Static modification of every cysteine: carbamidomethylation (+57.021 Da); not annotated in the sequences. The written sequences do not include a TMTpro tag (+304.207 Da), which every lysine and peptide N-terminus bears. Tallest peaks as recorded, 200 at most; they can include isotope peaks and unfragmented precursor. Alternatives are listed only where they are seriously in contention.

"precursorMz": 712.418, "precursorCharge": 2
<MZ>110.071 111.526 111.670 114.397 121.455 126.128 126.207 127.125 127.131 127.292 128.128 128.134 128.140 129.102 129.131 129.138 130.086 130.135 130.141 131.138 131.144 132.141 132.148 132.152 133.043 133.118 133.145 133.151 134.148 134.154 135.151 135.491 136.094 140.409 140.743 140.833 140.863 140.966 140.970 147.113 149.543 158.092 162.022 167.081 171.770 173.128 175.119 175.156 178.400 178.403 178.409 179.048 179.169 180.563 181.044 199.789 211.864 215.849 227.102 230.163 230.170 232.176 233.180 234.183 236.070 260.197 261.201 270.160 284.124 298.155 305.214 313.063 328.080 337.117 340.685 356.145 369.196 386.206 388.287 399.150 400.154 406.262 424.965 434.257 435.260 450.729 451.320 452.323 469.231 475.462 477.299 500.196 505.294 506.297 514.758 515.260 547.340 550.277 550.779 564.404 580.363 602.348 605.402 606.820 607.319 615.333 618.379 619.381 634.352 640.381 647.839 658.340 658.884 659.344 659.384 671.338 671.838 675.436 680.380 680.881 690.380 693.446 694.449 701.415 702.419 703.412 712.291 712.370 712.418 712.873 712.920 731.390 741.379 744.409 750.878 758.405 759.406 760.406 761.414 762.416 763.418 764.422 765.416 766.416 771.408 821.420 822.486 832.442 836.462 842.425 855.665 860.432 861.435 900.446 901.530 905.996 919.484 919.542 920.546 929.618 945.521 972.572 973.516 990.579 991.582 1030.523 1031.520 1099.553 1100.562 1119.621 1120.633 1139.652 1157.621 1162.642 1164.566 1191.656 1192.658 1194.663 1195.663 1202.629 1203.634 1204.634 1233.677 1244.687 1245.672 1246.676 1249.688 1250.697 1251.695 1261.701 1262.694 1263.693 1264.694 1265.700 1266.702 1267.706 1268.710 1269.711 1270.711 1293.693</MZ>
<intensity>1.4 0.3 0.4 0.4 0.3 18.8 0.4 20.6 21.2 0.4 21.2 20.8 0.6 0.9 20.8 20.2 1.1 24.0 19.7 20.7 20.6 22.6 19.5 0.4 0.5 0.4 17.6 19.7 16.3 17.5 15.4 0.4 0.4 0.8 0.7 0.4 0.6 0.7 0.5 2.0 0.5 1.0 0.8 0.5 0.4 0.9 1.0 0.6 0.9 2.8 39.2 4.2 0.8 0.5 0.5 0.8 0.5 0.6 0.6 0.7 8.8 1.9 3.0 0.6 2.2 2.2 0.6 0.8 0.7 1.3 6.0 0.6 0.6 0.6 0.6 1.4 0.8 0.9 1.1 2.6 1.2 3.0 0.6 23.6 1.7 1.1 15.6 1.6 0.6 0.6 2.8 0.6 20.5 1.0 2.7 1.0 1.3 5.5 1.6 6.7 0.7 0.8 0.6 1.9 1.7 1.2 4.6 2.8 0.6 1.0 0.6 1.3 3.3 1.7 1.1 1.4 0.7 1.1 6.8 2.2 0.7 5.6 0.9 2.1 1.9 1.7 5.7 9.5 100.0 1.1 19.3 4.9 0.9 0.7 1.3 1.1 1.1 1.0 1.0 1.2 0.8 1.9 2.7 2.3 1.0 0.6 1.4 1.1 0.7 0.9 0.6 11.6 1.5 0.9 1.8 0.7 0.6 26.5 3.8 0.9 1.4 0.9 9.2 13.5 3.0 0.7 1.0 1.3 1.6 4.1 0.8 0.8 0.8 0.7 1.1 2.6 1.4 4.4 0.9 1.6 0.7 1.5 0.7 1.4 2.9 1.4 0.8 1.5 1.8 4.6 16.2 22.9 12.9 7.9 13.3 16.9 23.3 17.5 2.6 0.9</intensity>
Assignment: EAPEELK 99%
PTMs: only the fixed ones
Chemical formula: C51[13C]14H108N10[15N]4O20
Theoretical neutral mass: 1422.8215 Da
Share of listed intensity explained: 64%
Backbone bonds with an ion: 6 of 6
Source protein: Mediator of RNA polymerase II transcription subunit 13-like (MED13L, Q71F56)
Position in protein: 2085-2091
Organism: Homo sapiens
Observed mass: 1422.821 Da
Residues whose order the peaks leave open: none
Ions assigned: tag reporter 126.128; tag reporter 127.125; tag reporter 127.131; tag reporter 128.128; tag reporter 128.134; tag reporter 128.140; tag reporter 129.131; tag reporter 129.138; tag reporter 130.135; tag reporter 130.141; tag reporter 131.138; tag reporter 131.144; tag reporter 132.141; tag reporter 132.148; tag reporter 132.152; tag reporter 133.145; tag reporter 133.151; tag reporter 134.148; tag reporter 134.154; tag reporter 135.151; tag ion 305.214; internal-PEE 356.145; a1 406.262; b1 434.257; b1 13C 435.260; y1 451.320; y1 13C 452.323; internal-PEEL 469.231; a2 477.299; b2 505.294; b2 13C 506.297; y2 564.404; b3 602.348; y3-H2O 675.436; y3 693.446; y3 13C 694.449; parent-H2O++ 703.412; parent++ 712.418; parent++ 13C 712.920; b4 731.390; y4 822.486; a5 832.442; b5-H2O 842.425; b5 860.432; b5 13C 861.435; y5-H2O 901.530; y5 919.542; y5 13C 920.546; a6 945.521; y6-H2O 972.572; b6 973.516; y6 990.579; y6 13C 991.582

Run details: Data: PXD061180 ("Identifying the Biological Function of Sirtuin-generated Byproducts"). Sample from Homo sapiens. Conditions of this sample: strain: HCT116; material: cell lysate; extract: soluble fraction after 48-58 °C heat gradient; multiplexed treatments: water control, O-acetyl-ADP-ribose, ADP-ribose, nicotinamide, NAD, AMP (1 mM each). Digestion protease: trypsin. Acquired on Orbitrap Fusion Lumos with HCD.